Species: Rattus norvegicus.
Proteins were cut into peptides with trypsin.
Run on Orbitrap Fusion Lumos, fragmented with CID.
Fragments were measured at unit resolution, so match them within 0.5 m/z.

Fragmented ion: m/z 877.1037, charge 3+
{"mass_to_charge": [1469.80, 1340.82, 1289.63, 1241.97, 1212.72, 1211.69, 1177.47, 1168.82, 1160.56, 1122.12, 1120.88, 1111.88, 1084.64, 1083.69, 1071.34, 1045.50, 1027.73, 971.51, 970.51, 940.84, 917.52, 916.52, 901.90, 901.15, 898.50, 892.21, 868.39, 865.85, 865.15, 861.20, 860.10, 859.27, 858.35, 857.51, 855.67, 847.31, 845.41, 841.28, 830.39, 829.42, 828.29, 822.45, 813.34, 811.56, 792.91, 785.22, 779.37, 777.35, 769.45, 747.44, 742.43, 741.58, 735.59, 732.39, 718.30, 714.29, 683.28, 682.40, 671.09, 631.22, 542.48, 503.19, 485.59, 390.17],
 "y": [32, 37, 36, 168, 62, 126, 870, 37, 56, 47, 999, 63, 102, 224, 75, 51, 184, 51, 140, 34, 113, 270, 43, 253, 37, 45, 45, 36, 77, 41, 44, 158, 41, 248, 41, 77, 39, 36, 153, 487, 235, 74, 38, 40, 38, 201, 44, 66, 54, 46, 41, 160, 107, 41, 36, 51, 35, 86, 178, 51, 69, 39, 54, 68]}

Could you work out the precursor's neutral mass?
In daltons, 2628.289, from (m/z − 1.00728) × 3.

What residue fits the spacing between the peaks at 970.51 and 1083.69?
The gap is 113.18, which matches leucine or isoleucine (L/I), residue mass 113.08.

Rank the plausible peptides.
(tmt)-AIEQADLLQEEDESPRSVLEE (0.99)

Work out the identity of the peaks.
390.17 y3 | 671.09 b10^2+ | 732.39 y6 | 735.59 b11^2+ | 792.91 b12^2+ | 829.42 y7 | 857.51 b6 | 858.35 b6 13C | 898.50 y8-18 | 901.15 b14^2+ | 916.52 y8 | 917.52 y8 13C | 970.51 b7 | 971.51 b7 13C | 1027.73 b16^2+ | 1045.50 y9 | 1083.69 b8 | 1084.64 b8 13C | 1120.88 b18^2+ | 1160.56 y10 | 1177.47 b19^2+ | 1211.69 b9 | 1212.72 b9 13C | 1241.97 b20^2+ | 1289.63 y11 | 1340.82 b10 | 1469.80 b11

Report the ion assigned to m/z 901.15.
m/z 901.15, ion b14^2+, the first 14 residues (AIEQADLLQEEDES), charge 2+.

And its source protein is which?
AP complex subunit sigma (Ap1s1_predicted, A6J051), residues 133 to 153.

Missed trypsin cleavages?
1 missed: after R16.

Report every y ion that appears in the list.
y3, y6, y7, y8, y9, y10 and y11.